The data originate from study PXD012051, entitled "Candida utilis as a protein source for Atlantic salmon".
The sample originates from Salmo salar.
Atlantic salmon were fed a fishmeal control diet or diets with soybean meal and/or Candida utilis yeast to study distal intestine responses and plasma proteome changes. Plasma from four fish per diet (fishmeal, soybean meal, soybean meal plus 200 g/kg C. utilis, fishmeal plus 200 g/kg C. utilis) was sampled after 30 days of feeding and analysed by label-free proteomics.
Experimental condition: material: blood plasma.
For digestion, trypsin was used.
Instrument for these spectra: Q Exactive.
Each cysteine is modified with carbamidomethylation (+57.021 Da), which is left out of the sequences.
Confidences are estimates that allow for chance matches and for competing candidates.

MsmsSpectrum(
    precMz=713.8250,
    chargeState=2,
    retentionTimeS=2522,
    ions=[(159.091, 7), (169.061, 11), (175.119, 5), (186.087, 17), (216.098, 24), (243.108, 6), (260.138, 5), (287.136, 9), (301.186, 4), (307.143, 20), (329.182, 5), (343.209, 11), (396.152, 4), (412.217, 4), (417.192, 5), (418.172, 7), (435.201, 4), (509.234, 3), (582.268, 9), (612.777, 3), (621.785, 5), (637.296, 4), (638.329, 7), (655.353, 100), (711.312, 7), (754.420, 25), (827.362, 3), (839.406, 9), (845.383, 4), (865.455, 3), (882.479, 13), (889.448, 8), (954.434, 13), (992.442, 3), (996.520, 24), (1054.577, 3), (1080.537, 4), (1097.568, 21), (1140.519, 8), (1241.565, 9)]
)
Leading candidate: GQTWDKEFQCK - 99%
Mods: only the fixed ones; Calculated mass: 1425.6347 Da; Neutral mass: 1425.635 Da; Order not shown by the fragments: G1-Q2, C10-K11
Peak labels:
| m/z | ion |
|---|---|
| 159.09 | immonium W |
| 169.06 | b2-NH3 |
| 186.09 | b2 |
| 287.14 | b3 |
| 307.14 | y2 |
| 417.19 | y3-H2O |
| 418.17 | y3-NH3 |
| 435.20 | y3 |
| 582.27 | y4 |
| 612.78 | y9-NH3++ |
| 711.31 | y5 |
| 827.36 | b7-H2O |
| 839.41 | y6 |
| 845.38 | b7 |
| 954.43 | y7 |
| 992.44 | b8 |
| 1140.52 | y8 |
| 1241.57 | y9 |
Likely also present: SGALTNQVPNTPAR, 2+, precursor 713.38. Ions: y1 175.12, b3 216.10, b4 329.18, y3 343.21, y6 655.35, y7 754.42, y8 882.48, y9 996.52, y10 1097.57